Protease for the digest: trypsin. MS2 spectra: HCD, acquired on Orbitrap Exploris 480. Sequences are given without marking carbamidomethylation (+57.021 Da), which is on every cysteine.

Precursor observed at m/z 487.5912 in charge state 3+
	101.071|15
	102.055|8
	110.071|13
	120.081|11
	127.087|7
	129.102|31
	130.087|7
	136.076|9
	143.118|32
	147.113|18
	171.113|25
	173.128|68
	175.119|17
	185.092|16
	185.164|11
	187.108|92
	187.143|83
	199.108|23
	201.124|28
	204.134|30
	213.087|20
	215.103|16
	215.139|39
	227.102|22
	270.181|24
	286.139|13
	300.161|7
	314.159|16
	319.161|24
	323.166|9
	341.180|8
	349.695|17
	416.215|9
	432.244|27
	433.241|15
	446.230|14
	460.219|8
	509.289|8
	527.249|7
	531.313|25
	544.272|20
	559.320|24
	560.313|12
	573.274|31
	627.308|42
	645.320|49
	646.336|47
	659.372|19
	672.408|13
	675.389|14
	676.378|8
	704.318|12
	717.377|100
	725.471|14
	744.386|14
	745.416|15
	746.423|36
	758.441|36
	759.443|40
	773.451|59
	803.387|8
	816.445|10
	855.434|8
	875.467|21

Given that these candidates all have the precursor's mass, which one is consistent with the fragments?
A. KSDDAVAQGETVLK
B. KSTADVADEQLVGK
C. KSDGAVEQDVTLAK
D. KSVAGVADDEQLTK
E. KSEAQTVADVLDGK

Candidate E, KSEAQTVADVLDGK.

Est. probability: 0.99
Fragment ions: Q immonium at 101.071; E immonium at 102.055; y1-H2O at 129.102; y1-NH3 at 130.087; y1 at 147.113; y2-NH3 at 187.108; b2-NH3 at 199.108; y2 at 204.134; int VAD at 286.139; b6-H2O++ at 314.159; y3 at 319.161; b6++ at 323.166; b4 at 416.215; y4 at 432.244; b5-NH3 at 527.249; y5 at 531.313; b5 at 544.272; b6-H2O at 627.308; b6 at 645.320; y6 at 646.336; y7 at 717.377; b7 at 744.386; y8 at 816.445